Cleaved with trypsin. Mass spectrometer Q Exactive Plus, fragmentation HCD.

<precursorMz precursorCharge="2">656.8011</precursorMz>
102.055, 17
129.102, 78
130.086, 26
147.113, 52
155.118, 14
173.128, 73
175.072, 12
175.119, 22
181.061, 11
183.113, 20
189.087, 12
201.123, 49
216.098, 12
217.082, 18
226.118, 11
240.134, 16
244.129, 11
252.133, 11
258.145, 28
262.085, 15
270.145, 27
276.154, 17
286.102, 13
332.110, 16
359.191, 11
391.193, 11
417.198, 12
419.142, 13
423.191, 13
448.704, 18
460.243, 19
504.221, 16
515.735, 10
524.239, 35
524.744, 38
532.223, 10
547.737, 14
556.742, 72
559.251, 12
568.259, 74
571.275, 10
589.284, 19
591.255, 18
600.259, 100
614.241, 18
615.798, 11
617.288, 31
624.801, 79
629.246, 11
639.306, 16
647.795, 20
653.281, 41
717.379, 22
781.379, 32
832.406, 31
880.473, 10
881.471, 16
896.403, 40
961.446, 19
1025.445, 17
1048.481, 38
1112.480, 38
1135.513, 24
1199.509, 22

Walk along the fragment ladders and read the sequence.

Given a precursor m/z of 656.8011 and a charge of 2+, the neutral mass equals 1311.588 Da.

Series: y; read from: C-terminus; start: water plus a proton (19.018):
y1 147.113: +128.095 = K
y2 276.154: +129.041 = E
y3 423.191: +147.037 = M(+15.99)
y4 524.239: +101.048 = T
y5 653.281: +129.042 = E
y6 781.379: +128.098 = K
y7 896.403: +115.024 = D
y8 1025.445: +129.042 = E
y9 1112.480: +87.035 = S
y10 1199.509: +87.029 = S
Subtract the last y ion from the whole peptide (MH+): 113.09 = L/I

Series: b; read from: N-terminus; start: a proton (1.007):
b2 201.123: +200.116 = maybe L/I + S, or T + V; order not shown
b4 417.198: +216.075 = maybe D + T, or E + S; order not shown
b5 532.223: +115.025 = D

The peptide LSSEDKETM[+15.9949]EK is the match, with a theoretical mass of 1311.586 Da. The ladders do not distinguish L from I.

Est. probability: 0.99
Ions assigned:
102.055,immonium E
129.102,y1-H2O
130.086,y1-NH3
147.113,y1
173.128,a2
175.072,int SS
183.113,b2-H2O
189.087,int SE-CO
201.123,b2
217.082,int SE
244.129,int DK
258.145,y2-H2O
270.145,b3-H2O
276.154,y2
332.110,int SED
359.191,y3-CH4SO
391.193,y6++
417.198,b4
419.142,int SSED
423.191,y3
448.704,y7++
460.243,y4-CH4SO
504.221,y8-H2O++
524.239,y4
524.744,y9-CH4SO++
532.223,b5
547.737,y9-H2O++
556.742,y9++
568.259,y10-CH4SO++
589.284,y5-CH4SO
591.255,y10-H2O++
600.259,y10++
624.801,prec-CH4SO++
647.795,prec-H2O++
653.281,y5
717.379,y6-CH4SO
781.379,y6
832.406,y7-CH4SO
896.403,y7
961.446,y8-CH4SO
1025.445,y8
1048.481,y9-CH4SO
1112.480,y9
1135.513,y10-CH4SO
1199.509,y10